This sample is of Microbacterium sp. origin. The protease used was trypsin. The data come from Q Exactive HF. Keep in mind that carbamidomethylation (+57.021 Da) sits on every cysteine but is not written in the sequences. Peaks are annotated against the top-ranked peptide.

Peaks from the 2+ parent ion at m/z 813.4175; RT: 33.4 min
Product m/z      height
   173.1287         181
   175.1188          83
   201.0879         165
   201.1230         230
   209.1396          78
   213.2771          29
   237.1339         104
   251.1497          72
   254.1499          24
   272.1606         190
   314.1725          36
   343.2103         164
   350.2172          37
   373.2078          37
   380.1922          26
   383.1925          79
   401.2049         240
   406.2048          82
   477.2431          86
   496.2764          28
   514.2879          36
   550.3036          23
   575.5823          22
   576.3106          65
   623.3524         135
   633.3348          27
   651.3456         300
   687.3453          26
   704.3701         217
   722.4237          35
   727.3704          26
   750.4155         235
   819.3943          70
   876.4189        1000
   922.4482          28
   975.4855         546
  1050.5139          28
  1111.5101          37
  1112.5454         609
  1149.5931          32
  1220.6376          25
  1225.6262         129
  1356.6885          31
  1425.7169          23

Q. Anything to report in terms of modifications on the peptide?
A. No, none.

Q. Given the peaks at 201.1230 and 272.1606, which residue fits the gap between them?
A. The distance between the peaks is 71.0376, which fits the residue mass of alanine (A), 71.0371.

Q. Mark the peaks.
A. 876.4189 = y9 | 1112.5454 = y11 | 975.4855 = y10 | 651.3456 = b6 | 401.2049 = b4 | 750.4155 = b7 | 201.1230 = b2 | 704.3701 = y7 | 272.1606 = b3 | 173.1287 = a2 | 201.0879 = internal AE | 623.3524 = a6 | 1225.6262 = y12 | 237.1339 = internal HV | 477.2431 = y5 | 175.1188 = y1 | 406.2048 = y4 | 383.1925 = b4-H2O | 209.1396 = internal HV-CO | 251.1497 = internal LH | 819.3943 = y8 | 576.3106 = y6 | 373.2078 = a4 | 350.2172 = internal LHV | 314.1725 = internal LAE | 514.2879 = b5 | 722.4237 = a7 | 1149.5931 = b11 | 496.2764 = b5-H2O | 1050.5139 = b10 | 633.3348 = b6-H2O | 687.3453 = y7-NH3 | 380.1922 = internal ELH | 1220.6376 = b12 | 254.1499 = b3-H2O | 1425.7169 = y14

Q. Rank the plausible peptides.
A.
* SLAELHVGDQVASGSR - 99%

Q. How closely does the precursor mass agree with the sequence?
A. The calculated m/z is 813.4157, so the error is +2.2 ppm.

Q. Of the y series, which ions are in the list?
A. y1, y4, y5, y6, y7, y8, y9, y10, y11, y12 and y14.

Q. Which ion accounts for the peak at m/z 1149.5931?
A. For m/z 1149.5931, the assignment is b11: the first 11 residues (SLAELHVGDQV), charge 1+.